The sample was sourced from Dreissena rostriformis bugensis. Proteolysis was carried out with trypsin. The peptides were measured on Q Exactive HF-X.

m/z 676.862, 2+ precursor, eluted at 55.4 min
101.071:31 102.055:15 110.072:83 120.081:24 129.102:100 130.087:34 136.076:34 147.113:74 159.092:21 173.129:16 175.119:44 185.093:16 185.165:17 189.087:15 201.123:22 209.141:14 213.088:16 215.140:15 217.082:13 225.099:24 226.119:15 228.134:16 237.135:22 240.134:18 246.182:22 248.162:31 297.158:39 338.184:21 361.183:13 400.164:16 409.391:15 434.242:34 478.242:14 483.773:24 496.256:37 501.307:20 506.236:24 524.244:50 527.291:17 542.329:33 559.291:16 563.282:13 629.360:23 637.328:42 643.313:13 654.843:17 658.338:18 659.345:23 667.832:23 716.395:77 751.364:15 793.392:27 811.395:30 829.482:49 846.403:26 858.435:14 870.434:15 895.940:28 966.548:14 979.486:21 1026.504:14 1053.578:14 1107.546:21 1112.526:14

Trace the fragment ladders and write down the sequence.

The precursor sits at m/z 676.862 with charge 2+, so the neutral mass is 1351.709 Da.

Take water plus a proton (19.018) as the start and read the y series from the C-terminus:
y1 147.113: +128.095 = K
y2 246.182: +99.069 = V
y ion 542.329: +296.147 = an open gap
y ion 629.360: +87.031 = S
y ion 716.395: +87.035 = S
y ion 829.482: +113.087 = L/I
y ion 966.548: +137.066 = H
y ion 1053.578: +87.030 = S
Subtract the last y ion from the whole peptide (MH+): 299.14 = an open gap

b ladder (N-terminus first), start = proton (1.007):
b ion 524.244: +523.237 = an open gap
b ion 637.328: +113.084 = L/I
b ion 811.395: +174.067 = perhaps S + S
b ion 979.486: +168.091 = a mass that would fit A + P
b ion 1107.546: +128.060 = Q
Step from the final b ion to the whole peptide (MH+ - H2O): 227.16 = a mass that would fit K + V

The steps fix [gap 299.14]SHLSS[gap 168.091]QVK, where a mass stands for residues that they leave open. I and L are not distinguished.

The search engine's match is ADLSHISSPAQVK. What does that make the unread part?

Gap 299.14 -> ADL (299.148)
Gap 168.091 -> PA (168.090)
Whole peptide: calculated 1351.710 Da, measured 1351.709.

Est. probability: 99%
Matched peaks: 147.113 y1, 246.182 y2, 542.329 y5, 629.360 y6, 716.395 y7, 829.482 y8, 966.548 y9, 483.773 y9++, 1053.578 y10, 527.291 y10++, 524.244 b5, 637.328 b6, 811.395 b8, 979.486 b10, 1107.546 b11, 129.102 y1-H2O, 130.087 y1-NH3, 506.236 b5-H2O, 793.392 b8-H2O, 496.256 a5, 173.129 internal-LS-CO, 185.093 internal-SP, 201.123 internal-LS, 225.099 internal-SH, 228.134 internal-QV, 297.158 internal-PAQ, 338.184 internal-LSH, 101.071 imm(Q), 110.072 imm(H)